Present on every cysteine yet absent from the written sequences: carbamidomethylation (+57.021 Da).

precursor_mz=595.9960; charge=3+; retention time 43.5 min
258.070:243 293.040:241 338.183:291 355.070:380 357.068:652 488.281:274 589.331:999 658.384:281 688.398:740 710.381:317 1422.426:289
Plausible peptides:
#1 IDIEPAAFGALVTELAR	0.90
Mods: none
Error: -0.6 ppm
Intensity explained: 55%
From protein: Polyketide synthase type I (MXAN_4300, Q1D4E8)
Species: Myxococcus xanthus
Stretches of unproven order: I1-E4, P5-A7, F8-L11, E14-R17
Peak assignments: 488.28 = y4; 589.33 = y5; 688.40 = y6; 658.38 = y13^2; 710.38 = b7

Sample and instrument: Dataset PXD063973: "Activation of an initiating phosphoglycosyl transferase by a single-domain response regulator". This sample is of Myxococcus xanthus DK 1622 origin. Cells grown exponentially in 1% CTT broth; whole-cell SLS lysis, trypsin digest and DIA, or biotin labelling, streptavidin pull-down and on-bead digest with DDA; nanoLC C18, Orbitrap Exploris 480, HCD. Sample details: strain: DK1622 background; material: cells. Protein digestion was performed with trypsin. Setup: Orbitrap Exploris 480, HCD.